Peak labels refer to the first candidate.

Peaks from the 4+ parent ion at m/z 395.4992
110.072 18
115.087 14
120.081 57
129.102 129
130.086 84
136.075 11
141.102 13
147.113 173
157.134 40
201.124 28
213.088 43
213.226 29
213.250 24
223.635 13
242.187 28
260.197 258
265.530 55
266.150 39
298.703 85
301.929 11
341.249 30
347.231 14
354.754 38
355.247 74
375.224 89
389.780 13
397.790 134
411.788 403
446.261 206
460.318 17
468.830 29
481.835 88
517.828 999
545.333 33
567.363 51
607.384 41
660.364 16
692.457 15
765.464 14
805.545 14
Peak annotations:
- y1 +K, 147.11
- y2 +L, 260.20
- y3 +D, 375.22
- y4 +A, 446.26
- y4(2+), 223.64
- y5 +V, 545.33
- y6 +D, 660.36
- b5(2+), 298.70
- b6(2+) +I, 355.25
- b7(2+) +I, 411.79
- b8(2+) +P, 460.32
- b9(2+) +D, 517.83
- b10(2+) +V, 567.36
- y1-18, 129.10
- y1-17, 130.09
- y2-18, 242.19
- b6-17, 692.46
- b7-17, 805.55
- internal PD, 213.09
Best match: LRGIRIIPDVADLK
How sure: 99%
Also possible: nothing close
Modifications: none
Elemental formula: C71H127N21O19
Theoretical neutral mass: 1577.9617 Da
Precursor mass error: +3.8 ppm
Cleavages seen: 9 of 13
Species: Mus musculus

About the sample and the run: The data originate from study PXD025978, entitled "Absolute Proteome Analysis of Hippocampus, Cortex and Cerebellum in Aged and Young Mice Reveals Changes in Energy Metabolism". The sample material stems from Mus musculus. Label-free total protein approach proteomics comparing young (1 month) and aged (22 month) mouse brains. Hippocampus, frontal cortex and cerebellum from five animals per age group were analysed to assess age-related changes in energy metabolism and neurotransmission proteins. Conditions of this sample: strain: C57BL/10J; extract: SDS lysate, MED FASP LysC and trypsin digest. Peptides were generated by digestion with trypsin. Spectra were acquired by HCD fragmentation; the instrument was Q Exactive HF.